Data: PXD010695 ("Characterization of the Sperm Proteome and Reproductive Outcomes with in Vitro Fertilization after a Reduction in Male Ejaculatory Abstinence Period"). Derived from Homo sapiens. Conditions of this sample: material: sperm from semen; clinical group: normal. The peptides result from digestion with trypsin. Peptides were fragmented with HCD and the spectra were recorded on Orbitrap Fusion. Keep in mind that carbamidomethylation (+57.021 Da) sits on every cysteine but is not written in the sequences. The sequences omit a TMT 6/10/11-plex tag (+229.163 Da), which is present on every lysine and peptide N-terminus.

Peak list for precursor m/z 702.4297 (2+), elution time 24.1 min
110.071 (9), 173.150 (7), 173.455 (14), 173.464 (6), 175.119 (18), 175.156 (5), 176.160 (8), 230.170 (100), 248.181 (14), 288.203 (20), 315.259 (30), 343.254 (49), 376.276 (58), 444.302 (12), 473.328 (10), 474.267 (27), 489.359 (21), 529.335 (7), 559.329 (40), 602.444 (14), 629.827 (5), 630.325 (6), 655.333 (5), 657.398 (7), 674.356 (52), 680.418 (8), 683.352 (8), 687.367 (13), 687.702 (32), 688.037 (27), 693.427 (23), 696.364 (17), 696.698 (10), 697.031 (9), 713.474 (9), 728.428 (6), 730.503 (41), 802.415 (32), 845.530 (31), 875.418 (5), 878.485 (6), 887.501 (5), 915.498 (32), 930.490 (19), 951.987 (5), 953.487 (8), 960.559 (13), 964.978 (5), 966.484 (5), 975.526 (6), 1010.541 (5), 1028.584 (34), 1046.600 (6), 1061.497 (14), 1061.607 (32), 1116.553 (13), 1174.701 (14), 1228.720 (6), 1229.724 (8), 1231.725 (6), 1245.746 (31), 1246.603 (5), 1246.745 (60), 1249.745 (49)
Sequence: LTDDQLIK 99%
Mods: only the fixed ones
Monoisotopic mass: 1402.8437 Da
Precursor error: +0.8 ppm
Bond coverage: 7 of 7
Taxon: Homo sapiens
Order not shown by the fragments: none
Fragment ions: {"230.17": "whole tag", "315.26": "a1", "343.25": "b1", "376.28": "y1", "444.30": "b2", "489.36": "y2", "559.33": "b3", "602.44": "y3", "674.36": "b4", "693.43": "precursor-H2O++", "713.47": "y4-NH3", "730.50": "y4", "802.42": "b5", "845.53": "y5", "887.50": "a6", "915.50": "b6", "960.56": "y6", "1028.58": "b7", "1061.61": "y7"}